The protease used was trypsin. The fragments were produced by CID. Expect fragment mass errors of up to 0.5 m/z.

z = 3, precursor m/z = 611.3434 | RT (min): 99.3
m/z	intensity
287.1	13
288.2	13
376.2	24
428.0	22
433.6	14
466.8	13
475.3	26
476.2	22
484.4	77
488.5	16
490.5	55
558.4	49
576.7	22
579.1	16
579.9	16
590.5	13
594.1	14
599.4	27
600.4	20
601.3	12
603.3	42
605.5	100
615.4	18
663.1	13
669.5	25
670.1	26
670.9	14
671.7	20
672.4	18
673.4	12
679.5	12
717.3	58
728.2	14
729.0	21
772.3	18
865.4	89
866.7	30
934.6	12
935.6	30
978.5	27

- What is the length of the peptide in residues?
  Residues: 11.

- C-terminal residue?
  K, lysine.

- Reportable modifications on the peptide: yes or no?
  Yes - a TMT 6/10/11-plex tag on the N-terminus and a TMT 6/10/11-plex tag on K11.

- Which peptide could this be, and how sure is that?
  #1 [TMT6plex]-MFIEDLHNLNK[TMT6plex] | 0.99

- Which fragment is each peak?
  376.2: y1
428.0: y5²⁺
484.4: y6²⁺
558.4: b7²⁺
603.3: y3
605.5: precursor-H2O³⁺
615.4: b8²⁺
663.1: y9²⁺ or b9-H2O²⁺
671.7: b9²⁺
717.3: y4
729.0: b10²⁺
865.4: b5
978.5: b6

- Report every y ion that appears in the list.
  y1, y3, y4, y5 and y6.